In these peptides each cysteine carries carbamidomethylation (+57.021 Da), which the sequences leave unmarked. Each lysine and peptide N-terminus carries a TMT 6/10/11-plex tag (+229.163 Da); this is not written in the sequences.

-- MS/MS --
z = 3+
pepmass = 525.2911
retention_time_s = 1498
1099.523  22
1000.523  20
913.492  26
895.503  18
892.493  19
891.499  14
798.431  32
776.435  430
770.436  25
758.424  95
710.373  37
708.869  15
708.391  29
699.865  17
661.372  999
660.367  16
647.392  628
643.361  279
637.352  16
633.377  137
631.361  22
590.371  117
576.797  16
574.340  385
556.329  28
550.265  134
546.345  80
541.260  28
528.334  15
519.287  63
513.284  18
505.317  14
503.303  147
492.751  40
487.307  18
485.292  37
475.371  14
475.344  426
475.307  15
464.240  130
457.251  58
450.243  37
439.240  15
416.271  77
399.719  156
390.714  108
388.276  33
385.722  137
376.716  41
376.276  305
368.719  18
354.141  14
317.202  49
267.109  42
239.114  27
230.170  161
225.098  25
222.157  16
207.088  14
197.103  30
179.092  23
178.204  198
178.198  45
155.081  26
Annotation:
- 376.276: y1 +K
- 475.344: y2 +V
- 590.371: y3 +D
- 647.392: y4 +G
- 776.435: y5 +E
- 913.492: y6 +H
- 457.251: y6 2+
- 1000.523: y7 +S
- 317.202: b1 +S
- 416.271: b2 +V
- 503.303: b3 +S
- 574.340: b4 +A
- 661.372: b5 +S
- 798.431: b6 +H
- 399.719: b6 2+
- 464.240: b7 2+ +E
- 492.751: b8 2+ +G
- 1099.523: b9 +D
- 550.265: b9 2+
- 758.424: y5-H2O
- 485.292: b3-H2O
- 556.329: b4-H2O
- 643.361: b5-H2O
- 390.714: b6-H2O 2+
- 541.260: b9-H2O 2+
- 388.276: a2
- 475.307: a3
- 546.345: a4
- 633.377: a5
- 770.436: a6
- 519.287: p-H2O 3+
- 197.103: int SH-CO
- 207.088: int SH-H2O
- 225.098: int SH
- 239.114: int HE-CO
- 267.109: int HE
- 354.141: int SHE
- 230.170: intact tag
Candidate: SVSASHEGDVK, probability 99%
Modified residues: only the fixed ones
Mass error: +0.1 ppm
Intensity explained: 86%
Bond coverage: 10 of 10
Protein's organism: Mus musculus
Order not fixed by the main ion series: none

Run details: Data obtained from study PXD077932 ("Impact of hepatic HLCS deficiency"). The sample material stems from Mus musculus. Experimental condition: run type: fraction series; material: liver; genotype: Hlcs floxed; time: 24 h fasted; tmt mix: eGFP-injected control and iCre-injected Hlcs liver knockout; fraction: 18. Proteolysis: trypsin. The measurements used Orbitrap Fusion Lumos as the mass spectrometer and HCD for fragmentation.